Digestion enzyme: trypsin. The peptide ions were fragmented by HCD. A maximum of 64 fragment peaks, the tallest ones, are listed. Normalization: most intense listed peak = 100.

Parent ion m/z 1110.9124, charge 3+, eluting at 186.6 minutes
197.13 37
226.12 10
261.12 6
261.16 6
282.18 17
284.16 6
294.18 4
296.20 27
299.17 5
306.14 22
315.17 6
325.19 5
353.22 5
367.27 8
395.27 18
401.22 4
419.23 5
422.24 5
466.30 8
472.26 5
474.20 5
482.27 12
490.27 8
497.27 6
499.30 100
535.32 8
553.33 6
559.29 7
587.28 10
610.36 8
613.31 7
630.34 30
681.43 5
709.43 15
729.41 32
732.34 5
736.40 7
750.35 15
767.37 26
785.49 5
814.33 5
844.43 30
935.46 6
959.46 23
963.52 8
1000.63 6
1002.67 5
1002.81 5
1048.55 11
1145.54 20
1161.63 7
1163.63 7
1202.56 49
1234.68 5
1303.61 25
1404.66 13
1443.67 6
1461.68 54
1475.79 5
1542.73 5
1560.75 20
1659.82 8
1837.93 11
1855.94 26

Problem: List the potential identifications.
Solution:
#1 SAFLANYPALIASGVPVVVGTTGWDDVMPQVR - almost certain

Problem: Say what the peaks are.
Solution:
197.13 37 int VP
226.12 10 int PQ
261.12 6 int YP
261.16 6 int FL
282.18 17 int PAL
284.16 6 unknown
294.18 4 unknown
296.20 27 int VPV
299.17 5 int LAN
306.14 22 b3
315.17 6 int ASGV
325.19 5 int PQV
353.22 5 int GVPV
367.27 8 unknown
395.27 18 int PALI
401.22 4 b4-H2O
419.23 5 b4
422.24 5 unknown
466.30 8 int PALIA
472.26 5 b5-H2O
474.20 5 unknown
482.27 12 y4-NH3
490.27 8 b5
497.27 6 unknown
499.30 100 y4
535.32 8 unknown
553.33 6 int PALIAS
559.29 7 unknown
587.28 10 b6-NH3
610.36 8 unknown
613.31 7 y5-NH3
630.34 30 y5
681.43 5 unknown
709.43 15 unknown
729.41 32 y6
732.34 5 unknown
736.40 7 unknown
750.35 15 b7-NH3
767.37 26 b7
785.49 5 unknown
814.33 5 unknown
844.43 30 y7
935.46 6 b9
959.46 23 y8
963.52 8 unknown
1000.63 6 unknown
1002.67 5 unknown
1002.81 5 unknown
1048.55 11 b10
1145.54 20 y9
1161.63 7 b11
1163.63 7 unknown
1202.56 49 y10
1234.68 5 unknown
1303.61 25 y11
1404.66 13 y12
1443.67 6 y13-H2O
1461.68 54 y13
1475.79 5 b15
1542.73 5 y14-H2O
1560.75 20 y14
1659.82 8 y15
1837.93 11 y17-H2O
1855.94 26 y17

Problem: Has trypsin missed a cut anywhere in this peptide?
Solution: None present.

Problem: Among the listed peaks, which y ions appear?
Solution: y4, y5, y6, y7, y8, y9, y10, y11, y12, y13, y14, y15 and y17.

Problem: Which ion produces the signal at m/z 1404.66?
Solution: Assignment for m/z 1404.66: y12, i.e. the last 12 residues (TTGWDDVMPQVR), charge 1+.

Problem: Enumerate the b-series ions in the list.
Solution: b3, b4, b5, b7, b9, b10, b11 and b15.